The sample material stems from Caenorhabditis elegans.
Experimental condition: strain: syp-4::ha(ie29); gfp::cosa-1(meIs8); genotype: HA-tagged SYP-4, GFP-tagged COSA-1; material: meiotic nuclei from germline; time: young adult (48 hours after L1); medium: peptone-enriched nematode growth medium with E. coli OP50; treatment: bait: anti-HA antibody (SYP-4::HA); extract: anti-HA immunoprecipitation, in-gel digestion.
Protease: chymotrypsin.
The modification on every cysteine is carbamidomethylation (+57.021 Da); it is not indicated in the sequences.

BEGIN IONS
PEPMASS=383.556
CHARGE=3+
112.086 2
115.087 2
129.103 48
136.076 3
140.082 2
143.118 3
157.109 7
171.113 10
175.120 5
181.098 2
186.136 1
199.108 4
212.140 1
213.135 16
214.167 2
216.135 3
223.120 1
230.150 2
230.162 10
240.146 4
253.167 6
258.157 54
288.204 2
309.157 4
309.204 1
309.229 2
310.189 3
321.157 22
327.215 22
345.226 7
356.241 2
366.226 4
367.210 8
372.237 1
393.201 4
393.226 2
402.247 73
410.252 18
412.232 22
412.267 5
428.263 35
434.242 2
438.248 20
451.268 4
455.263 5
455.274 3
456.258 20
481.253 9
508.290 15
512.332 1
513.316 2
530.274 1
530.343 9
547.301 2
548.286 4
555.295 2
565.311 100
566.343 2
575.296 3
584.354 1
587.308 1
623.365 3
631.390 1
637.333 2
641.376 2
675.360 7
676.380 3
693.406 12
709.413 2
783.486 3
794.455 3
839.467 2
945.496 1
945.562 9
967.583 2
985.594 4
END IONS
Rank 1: RTPTKGGIRY
Probability: 99%
Modifications: none; Monoisotopic mass: 1147.6462 Da; Share of listed intensity explained: 53%; Backbone bonds with an ion: 7 of 9; Protein match: Glutamate dehydrogenase (gdh-1, Q23621); Residues: 121-130; Peptide ends: one end was not made by the enzyme
Matched peaks: 112.09 -> Imm-R-17, 136.08 -> Imm-Y, 143.12 -> internal GI-28, 171.11 -> internal GI, 181.10 -> internal TP-18, 199.11 -> internal TP, 212.14 -> internal TK-18, 230.15 -> internal TK, 230.16 -> a2, 240.15 -> b2-18, 258.16 -> b2, 321.16 -> y2-17, 327.22 -> a3, 428.26 -> a4, 434.24 -> y3-17, 438.25 -> b4-18, 451.27 -> y3, 456.26 -> b4, 508.29 -> y4, 548.29 -> y5-17, 565.31 -> y5, 566.34 -> b5-18, 584.35 -> b5, 623.37 -> b6-18, 641.38 -> b6, 676.38 -> y6-17, 693.41 -> y6, 794.46 -> y7, 967.58 -> b9